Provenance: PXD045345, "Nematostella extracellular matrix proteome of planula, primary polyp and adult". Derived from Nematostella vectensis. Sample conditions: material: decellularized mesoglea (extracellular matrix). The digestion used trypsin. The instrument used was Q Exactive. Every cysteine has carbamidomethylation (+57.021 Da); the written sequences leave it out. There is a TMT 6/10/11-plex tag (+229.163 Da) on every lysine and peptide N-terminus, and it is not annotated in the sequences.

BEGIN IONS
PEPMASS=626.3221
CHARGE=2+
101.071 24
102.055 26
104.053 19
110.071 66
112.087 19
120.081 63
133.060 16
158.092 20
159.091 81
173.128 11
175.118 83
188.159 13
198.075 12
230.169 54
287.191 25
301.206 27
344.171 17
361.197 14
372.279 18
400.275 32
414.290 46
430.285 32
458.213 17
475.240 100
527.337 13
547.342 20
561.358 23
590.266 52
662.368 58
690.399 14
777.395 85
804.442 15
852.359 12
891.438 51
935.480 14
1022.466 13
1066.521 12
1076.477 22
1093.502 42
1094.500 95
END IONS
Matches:
#1 GLFDDNWR | 0.99
Mods: only the fixed ones
Elemental formula: C54[13C]4H83N14[15N]O16
Precursor mass error: +4.0 ppm
Cleavages seen: 7 of 7
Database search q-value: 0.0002
Source protein: TOG domain-containing protein (NEMVEDRAFT_v1g168356, A7SAH1)
Location: 480-487
Stretches of unproven order: none
Assignments: 112.087 = imm R-NH3; 120.081 = imm F; 158.092 = y1-NH3; 159.091 = imm W; 175.118 = y1; 230.169 = whole tag; 287.191 = b1; 344.171 = y2-NH3; 361.197 = y2; 372.279 = a2; 400.275 = b2; 458.213 = y3-NH3; 475.240 = y3; 547.342 = b3; 590.266 = y4; 662.368 = b4; 777.395 = b5; 852.359 = y6; 891.438 = b6